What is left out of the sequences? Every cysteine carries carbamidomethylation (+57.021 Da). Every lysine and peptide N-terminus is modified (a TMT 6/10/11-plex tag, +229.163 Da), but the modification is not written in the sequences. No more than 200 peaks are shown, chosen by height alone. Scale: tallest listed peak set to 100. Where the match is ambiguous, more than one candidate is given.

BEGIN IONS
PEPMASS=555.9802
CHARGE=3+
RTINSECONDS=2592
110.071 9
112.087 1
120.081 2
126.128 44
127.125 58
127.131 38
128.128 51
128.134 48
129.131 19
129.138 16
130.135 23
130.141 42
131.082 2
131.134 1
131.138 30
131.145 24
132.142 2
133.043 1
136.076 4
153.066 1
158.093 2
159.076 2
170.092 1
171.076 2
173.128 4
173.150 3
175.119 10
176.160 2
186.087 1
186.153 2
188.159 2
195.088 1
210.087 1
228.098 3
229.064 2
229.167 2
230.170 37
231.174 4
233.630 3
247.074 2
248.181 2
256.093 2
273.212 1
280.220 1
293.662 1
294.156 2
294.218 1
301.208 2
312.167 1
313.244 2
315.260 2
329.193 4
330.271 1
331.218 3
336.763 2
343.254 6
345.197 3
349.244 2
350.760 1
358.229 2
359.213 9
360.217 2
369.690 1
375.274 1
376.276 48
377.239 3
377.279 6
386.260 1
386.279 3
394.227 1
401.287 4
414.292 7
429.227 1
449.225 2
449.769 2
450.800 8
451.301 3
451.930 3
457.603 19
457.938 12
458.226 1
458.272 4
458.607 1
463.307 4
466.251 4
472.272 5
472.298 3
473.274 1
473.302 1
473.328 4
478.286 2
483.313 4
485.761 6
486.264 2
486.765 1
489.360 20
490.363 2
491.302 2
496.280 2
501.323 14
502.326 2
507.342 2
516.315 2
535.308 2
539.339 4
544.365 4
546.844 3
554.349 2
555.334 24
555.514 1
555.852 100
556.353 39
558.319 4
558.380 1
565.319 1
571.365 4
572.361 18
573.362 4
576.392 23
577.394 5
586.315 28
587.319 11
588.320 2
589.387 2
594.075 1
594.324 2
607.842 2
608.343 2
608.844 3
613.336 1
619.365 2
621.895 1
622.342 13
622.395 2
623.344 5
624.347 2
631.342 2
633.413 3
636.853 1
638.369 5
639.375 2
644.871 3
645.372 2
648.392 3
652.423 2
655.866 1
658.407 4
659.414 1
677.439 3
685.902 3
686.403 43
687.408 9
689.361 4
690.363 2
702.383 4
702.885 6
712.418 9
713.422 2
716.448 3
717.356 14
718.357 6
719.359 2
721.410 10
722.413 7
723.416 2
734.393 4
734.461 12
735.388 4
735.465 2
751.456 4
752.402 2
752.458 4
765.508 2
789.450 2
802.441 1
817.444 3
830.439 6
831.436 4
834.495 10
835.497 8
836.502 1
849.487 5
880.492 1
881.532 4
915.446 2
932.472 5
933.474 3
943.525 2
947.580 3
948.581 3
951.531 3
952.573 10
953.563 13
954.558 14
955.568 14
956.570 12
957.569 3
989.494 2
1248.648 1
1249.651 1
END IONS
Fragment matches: 376.276 [y1 +K], 489.360 [y2 +L], 576.392 [y3 +S], 677.439 [y4 +T], 734.461 [y5 +G], 849.487 [y6 +D], 343.254 [b1 +I], 414.292 [b2 +A], 501.323 [b3 +S], 572.361 [b4 +A], 686.403 [b5 +N], 817.444 [b6 +M], 932.472 [b7 +D], 989.494 [b8 +G], 558.380 [y3-H2O], 716.448 [y5-H2O], 483.313 [b3-H2O], 554.349 [b4-H2O], 915.446 [b7-NH3], 315.260 [a1], 473.328 [a3], 544.365 [a4], 658.407 [a5], 789.450 [a6], 230.170 [cleaved tag], 126.128 [reporter], 127.125 [reporter], 127.131 [reporter], 128.128 [reporter], 128.134 [reporter], 129.131 [reporter], 129.138 [reporter], 130.135 [reporter], 130.141 [reporter], 131.134 [reporter], 131.138 [reporter], 131.145 [reporter], 132.142 [reporter iso1], 231.174 [cleaved tag iso1], 377.279 [y1 iso1], 490.363 [y2 iso1], 502.326 [b3 iso1], 573.362 [b4 iso1], 577.394 [y3 iso1], 659.414 [a5 iso1], 687.408 [b5 iso1], 735.465 [y5 iso1], 933.474 [b7 iso1]
Match: IASANMDGTSLK (prob. 99%)
PTMs: only the fixed ones; Calculated monoisotopic mass: 1664.9173 Da; Error: +0.9 ppm; Explained intensity: 50%; Backbone bonds with an ion: 11 of 11; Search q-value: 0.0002; Protein: Low-density lipoprotein receptor-related protein 2 (Lrp2, A2ARV4); Species: Mus musculus; Neutral mass: 1664.919 Da; Residues the ladder does not order: none

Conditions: Sample species: Mus musculus. Conditions of this sample: strain: C57BL/6N; sex: male and female mixed in TMT set. Enzyme: trypsin. The mass spectrometer used was Orbitrap Exploris 240, with HCD as the fragmentation method.